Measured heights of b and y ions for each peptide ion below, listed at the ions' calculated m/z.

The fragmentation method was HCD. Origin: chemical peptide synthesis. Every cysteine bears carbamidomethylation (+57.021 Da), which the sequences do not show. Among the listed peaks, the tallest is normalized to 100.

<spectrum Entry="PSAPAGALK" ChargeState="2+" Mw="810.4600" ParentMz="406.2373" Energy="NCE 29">
<mz_values>147.113 185.092 256.129 260.197 278.676 331.234 388.255 459.293 552.278 556.345 627.382 665.362 714.414</mz_values>
<intensity_values>17 27 10 10 9 5 13 8 9 94 47 1 100</intensity_values>
<ion>"y1" "b2" "b3" "y2" "y6++" "y3" "y4" "y5" "b7" "y6" "y7" "b8" "y8"</ion>
</spectrum>

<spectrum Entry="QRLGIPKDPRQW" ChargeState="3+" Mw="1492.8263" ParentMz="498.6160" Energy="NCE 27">
<mz_values>205.097 284.682 293.658 333.208 351.172 397.256 415.219 454.769 455.272 463.746 568.357 581.346 586.310 645.375 701.337 793.504 829.432 908.531 926.484</mz_values>
<intensity_values>2 1 3 4 1 2 2 62 39 51 79 2 100 2 18 2 6 2 7</intensity_values>
<ion>"y1" "b5++" "y4++" "b6++" "y5++" "b7++" "y6++" "b8++" "b4" "y7++" "b5" "b10++" "y4" "b11++" "y5" "b7" "y6" "b8" "y7"</ion>
</spectrum>

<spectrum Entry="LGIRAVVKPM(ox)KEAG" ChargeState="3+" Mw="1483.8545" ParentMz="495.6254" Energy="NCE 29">
<mz_values>147.076 171.113 305.705 324.655 355.240 388.702 404.214 419.287 438.236 440.298 467.813 511.335 523.289 541.331 551.249 605.379 610.404 648.302 657.882 669.900 686.392 705.419 709.472 776.397 837.567 875.466</mz_values>
<intensity_values>23 8 8 83 2 12 12 9 9 6 9 5 3 2 6 19 44 84 3 20 16 3 100 8 36 2</intensity_values>
<ion>"y2" "b2" "b6++" "y6++" "b7++" "y7++" "y4" "b8++" "y8++" "b4" "b9++" "b5" "y10++" "b10++" "y5" "b11++" "b6" "y6" "y12++" "b12++" "y13++" "b13++" "b7" "y7" "b8" "y8"</ion>
</spectrum>

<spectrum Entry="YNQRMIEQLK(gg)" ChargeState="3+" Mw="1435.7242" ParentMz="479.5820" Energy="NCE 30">
<mz_values>261.156 278.114 281.640 347.160 374.240 403.703 406.172 468.224 502.298 516.287 532.253 562.273 580.316 588.795 631.341 637.338 693.314 806.398 935.440 1063.499 1176.583</mz_values>
<intensity_values>100 22 13 10 50 3 3 15 2 2 15 19 50 7 4 8 32 25 31 20 4</intensity_values>
<ion>"y1" "b2" "b4++" "b5++" "y2" "b6++" "b3" "b7++" "y3" "y7++" "b8++" "b4" "y8++" "b9++" "y4" "y9++" "b5" "b6" "b7" "b8" "b9"</ion>
</spectrum>

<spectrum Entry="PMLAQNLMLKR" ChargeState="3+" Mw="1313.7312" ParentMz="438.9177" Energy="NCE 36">
<mz_values>175.119 229.101 303.214 330.715 342.185 413.222 416.298 487.284 541.280 547.338 655.323 660.423 774.465 902.524 973.561 1086.645</mz_values>
<intensity_values>82 48 22 2 33 24 58 5 16 100 11 30 47 23 29 2</intensity_values>
<ion>"y1" "b2" "y2" "y5++" "b3" "b4" "y3" "y8++" "b5" "y4" "b6" "y5" "y6" "y7" "y8" "y9"</ion>
</spectrum>

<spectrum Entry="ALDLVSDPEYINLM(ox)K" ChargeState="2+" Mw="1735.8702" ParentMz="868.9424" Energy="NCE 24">
<mz_values>147.113 185.128 294.148 300.155 407.232 413.239 512.263 512.308 521.275 599.340 634.359 662.826 714.367 719.368 797.423 926.465 940.462 1023.518 1103.526 1138.545 1216.610 1225.577 1324.645 1437.729 1552.756</mz_values>
<intensity_values>3 9 9 72 6 69 3 47 26 9 9 3 13 3 6 2 1 79 3 25 3 100 26 3 3</intensity_values>
<ion>"y1" "b2" "y2" "b3" "y3" "b4" "y8++" "b5" "y4" "b6" "y5" "y11++" "b7" "y12++" "y6" "y7" "b9" "y8" "b10" "y9" "b11" "y10" "y11" "y12" "y13"</ion>
</spectrum>

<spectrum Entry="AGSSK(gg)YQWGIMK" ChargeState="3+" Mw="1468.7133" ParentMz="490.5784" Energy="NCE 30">
<mz_values>129.066 147.113 216.098 278.153 317.673 391.237 448.259 545.268 584.303 627.819 634.338 671.335 699.845 708.331 762.397 836.390 925.460</mz_values>
<intensity_values>30 36 8 52 4 8 62 14 10 13 100 10 7 14 20 12 32</intensity_values>
<ion>"b2" "y1" "b3" "y2" "y5++" "y3" "y4" "b5" "y8++" "y9++" "y5" "y10++" "y11++" "b6" "y6" "b7" "y7"</ion>
</spectrum>

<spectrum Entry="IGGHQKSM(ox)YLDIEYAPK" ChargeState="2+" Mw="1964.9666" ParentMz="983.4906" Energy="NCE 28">
<mz_values>147.113 244.166 315.203 365.193 478.266 493.252 607.309 621.347 720.393 744.861 826.393 835.420 861.911 869.927 898.438 910.438 1246.589 1345.634 1473.729 1722.816</mz_values>
<intensity_values>7 100 32 21 28 33 18 21 24 9 10 7 36 9 7 5 9 27 7 7</intensity_values>
<ion>"y1" "y2" "y3" "b4" "y4" "b5" "y5" "b6" "y6" "b13++" "b14++" "y7" "b15++" "y14++" "y15++" "b16++" "b11" "y11" "y12" "b15"</ion>
</spectrum>

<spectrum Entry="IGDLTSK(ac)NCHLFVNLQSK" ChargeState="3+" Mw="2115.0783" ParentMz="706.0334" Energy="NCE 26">
<mz_values>147.113 171.113 234.145 286.140 362.203 399.224 475.287 500.271 589.330 623.324 680.346 765.398 808.914 835.467 859.438 915.980 948.551 973.494 1002.004 1085.610 1168.542 1245.641 1359.684</mz_values>
<intensity_values>2 12 6 44 2 5 2 4 8 1 10 19 62 11 100 30 7 33 91 2 2 1 2</intensity_values>
<ion>"y1" "b2" "y2" "b3" "y3" "b4" "y4" "b5" "y5" "y10++" "y11++" "y12++" "y13++" "y7" "y14++" "y15++" "y8" "y16++" "y17++" "y9" "b10" "y10" "y11"</ion>
</spectrum>

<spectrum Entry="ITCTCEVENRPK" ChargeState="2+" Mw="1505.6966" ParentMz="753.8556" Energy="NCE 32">
<mz_values>215.139 244.166 514.310 566.774 643.352 646.790 697.314 742.421 871.463 1031.494 1132.542 1292.572 1393.620</mz_values>
<intensity_values>29 29 38 15 44 100 90 40 29 67 51 47 10</intensity_values>
<ion>"b2" "y2" "y4" "y9++" "y5" "y10++" "y11++" "y6" "y7" "y8" "y9" "y10" "y11"</ion>
</spectrum>

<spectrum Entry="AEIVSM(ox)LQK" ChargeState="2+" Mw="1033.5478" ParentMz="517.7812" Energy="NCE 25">
<mz_values>147.113 201.087 275.171 314.171 361.199 388.255 413.239 417.741 482.263 500.271 535.291 622.323 647.307 721.391 760.391 834.475 888.450</mz_values>
<intensity_values>12 100 5 49 3 4 9 34 2 4 6 67 1 68 2 50 2</intensity_values>
<ion>"y1" "b2" "y2" "b3" "y6++" "y3" "b4" "y7++" "y8++" "b5" "y4" "y5" "b6" "y6" "b7" "y7" "b8"</ion>
</spectrum>

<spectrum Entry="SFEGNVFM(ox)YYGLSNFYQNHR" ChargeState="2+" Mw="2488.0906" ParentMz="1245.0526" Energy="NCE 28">
<mz_values>175.119 235.108 312.178 364.150 426.221 535.215 554.279 634.283 717.343 781.352 864.411 928.387 978.454 1063.481 1065.486 1091.450 1178.570 1235.592 1398.655 1561.718</mz_values>
<intensity_values>56 9 44 7 47 17 46 54 48 9 31 26 70 7 87 8 19 100 53 27</intensity_values>
<ion>"y1" "b2" "y2" "b3" "y3" "b5" "y4" "b6" "y5" "b7" "y6" "b8" "y7" "y17++" "y8" "b9" "y9" "y10" "y11" "y12"</ion>
</spectrum>